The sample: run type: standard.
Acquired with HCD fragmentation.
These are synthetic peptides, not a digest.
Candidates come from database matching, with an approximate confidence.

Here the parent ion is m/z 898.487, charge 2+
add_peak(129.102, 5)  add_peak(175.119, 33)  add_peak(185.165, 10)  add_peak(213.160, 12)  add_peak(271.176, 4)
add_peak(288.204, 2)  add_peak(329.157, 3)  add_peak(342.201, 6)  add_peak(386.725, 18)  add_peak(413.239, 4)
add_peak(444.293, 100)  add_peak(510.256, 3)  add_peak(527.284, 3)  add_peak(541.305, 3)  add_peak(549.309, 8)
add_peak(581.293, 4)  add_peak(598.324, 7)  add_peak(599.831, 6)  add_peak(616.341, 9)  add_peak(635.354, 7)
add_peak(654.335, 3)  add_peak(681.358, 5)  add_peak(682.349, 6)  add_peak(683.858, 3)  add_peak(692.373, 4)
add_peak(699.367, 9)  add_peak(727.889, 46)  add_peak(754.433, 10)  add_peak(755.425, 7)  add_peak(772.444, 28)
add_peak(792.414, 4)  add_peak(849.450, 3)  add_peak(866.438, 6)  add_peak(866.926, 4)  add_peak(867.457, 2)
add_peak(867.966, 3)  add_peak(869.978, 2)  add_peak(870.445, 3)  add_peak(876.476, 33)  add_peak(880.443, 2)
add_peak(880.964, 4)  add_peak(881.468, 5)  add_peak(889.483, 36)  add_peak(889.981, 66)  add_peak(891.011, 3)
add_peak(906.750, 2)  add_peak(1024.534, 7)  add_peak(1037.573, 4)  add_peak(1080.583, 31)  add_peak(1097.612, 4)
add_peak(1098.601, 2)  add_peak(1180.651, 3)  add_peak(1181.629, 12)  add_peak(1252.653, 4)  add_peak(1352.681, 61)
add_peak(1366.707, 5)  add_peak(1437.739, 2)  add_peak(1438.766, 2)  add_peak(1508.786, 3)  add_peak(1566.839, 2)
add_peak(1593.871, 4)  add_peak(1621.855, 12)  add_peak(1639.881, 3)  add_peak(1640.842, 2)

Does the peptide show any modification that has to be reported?
No reportable modification.

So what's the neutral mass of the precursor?
1794.959 Da [(m/z − 1.00728) × 2].

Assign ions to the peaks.
- y1 +R, 175.12
- y2 +L, 288.20
- y4 +GV, 444.29
- y6 +GD, 616.34
- y7 +R, 772.44
- y10 +PLD, 1097.61
- y10++, 549.31
- y11++ +T, 599.83
- y12++ +A, 635.35
- y13++ +N, 692.37
- y14++ +A, 727.89
- y15++ +E, 792.41
- b2 +VL, 213.16
- b3 +E, 342.20
- b4 +A, 413.24
- b5 +N, 527.28
- b6 +A, 598.32
- b7 +T, 699.37
- b10 +PLD, 1024.53
- b13 +RGD, 1352.68
- b15 +GV, 1508.79
- b16 +L, 1621.86
- y2-NH3, 271.18
- y5-H2O, 541.31
- y7-H2O, 754.43
- y7-NH3, 755.43
- y8-NH3, 870.45
- y10-NH3, 1080.58
- y11-NH3, 1181.63
- y12-NH3, 1252.65
- y13-NH3, 1366.71
- y13-NH3++, 683.86
- y14-NH3, 1437.74
- b5-NH3, 510.26
- b6-NH3, 581.29
- b7-H2O, 681.36
- b7-NH3, 682.35
- a2, 185.17
- a16, 1593.87
- p-H2O++, 889.48
- p-NH3++, 889.98
- internal-DRG, 329.16

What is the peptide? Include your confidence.
1. VLEANATPLDRGDGVLR, 0.99

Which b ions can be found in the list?
b2, b3, b4, b5, b6, b7, b10, b13, b15 and b16.

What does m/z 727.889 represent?
m/z 727.889 represents y14++, namely the last 14 residues (ANATPLDRGDGVLR), charge 2+.

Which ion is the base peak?
mz=444.293; ion=y4; description=the last 4 residues (GVLR), charge 1+

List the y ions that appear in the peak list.
y1, y2, y4, y6, y7, y10, y11, y12, y13, y14 and y15.